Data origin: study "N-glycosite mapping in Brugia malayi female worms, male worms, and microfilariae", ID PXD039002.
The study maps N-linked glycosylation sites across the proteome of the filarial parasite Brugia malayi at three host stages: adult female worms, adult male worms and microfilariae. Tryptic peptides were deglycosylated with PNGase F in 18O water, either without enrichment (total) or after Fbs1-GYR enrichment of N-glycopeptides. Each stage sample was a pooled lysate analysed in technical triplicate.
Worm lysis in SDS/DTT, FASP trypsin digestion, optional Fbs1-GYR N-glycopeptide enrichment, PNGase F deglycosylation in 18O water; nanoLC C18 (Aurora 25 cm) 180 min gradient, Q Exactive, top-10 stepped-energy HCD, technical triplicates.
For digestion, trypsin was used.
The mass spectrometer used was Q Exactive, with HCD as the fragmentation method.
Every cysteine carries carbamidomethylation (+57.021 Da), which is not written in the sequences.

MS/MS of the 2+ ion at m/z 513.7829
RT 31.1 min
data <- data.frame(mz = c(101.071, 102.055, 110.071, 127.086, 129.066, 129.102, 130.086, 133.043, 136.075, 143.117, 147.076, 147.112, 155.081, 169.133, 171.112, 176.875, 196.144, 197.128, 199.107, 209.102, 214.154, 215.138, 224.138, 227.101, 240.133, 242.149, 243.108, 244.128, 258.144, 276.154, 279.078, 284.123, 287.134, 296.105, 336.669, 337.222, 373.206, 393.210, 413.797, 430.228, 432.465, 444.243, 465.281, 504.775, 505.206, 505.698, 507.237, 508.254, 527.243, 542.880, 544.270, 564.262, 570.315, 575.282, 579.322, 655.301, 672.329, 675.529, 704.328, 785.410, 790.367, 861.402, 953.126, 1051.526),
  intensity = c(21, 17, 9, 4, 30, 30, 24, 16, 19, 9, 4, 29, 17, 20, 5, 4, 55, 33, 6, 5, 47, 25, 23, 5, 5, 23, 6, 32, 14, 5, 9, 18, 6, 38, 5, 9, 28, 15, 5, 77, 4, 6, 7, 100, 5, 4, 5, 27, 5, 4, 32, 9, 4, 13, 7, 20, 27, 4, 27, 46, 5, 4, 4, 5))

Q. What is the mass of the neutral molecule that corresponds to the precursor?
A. Using (m/z − 1.00728) × 2, the mass is 1025.551 Da.

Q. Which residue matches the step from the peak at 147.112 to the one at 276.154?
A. The interval measures 129.042 and matches glutamate (E), residue mass 129.043.

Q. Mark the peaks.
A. 147.112 is y1 | 276.154 is y2 | 430.228 is y4 | 544.270 is y5 | 672.329 is y6 | 336.669 is y6^2 | 785.410 is y7 | 393.210 is y7^2 | 242.149 is b2 | 129.102 is y1-H2O | 130.086 is y1-NH3 | 258.144 is y2-H2O | 527.243 is y5-NH3 | 655.301 is y6-NH3 | 224.138 is b2-H2O | 337.222 is b3-H2O | 465.281 is b4-H2O | 579.322 is b5-H2O | 101.071 is a1 | 214.154 is a2 | 504.775 is parent-H2O^2 | 127.086 is int PG-CO | 155.081 is int PG | 243.108 is int QN | 284.123 is int PGE | 102.055 is immonium E

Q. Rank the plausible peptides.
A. QIIQNPGEK
Assignment confidence: very strong, 99%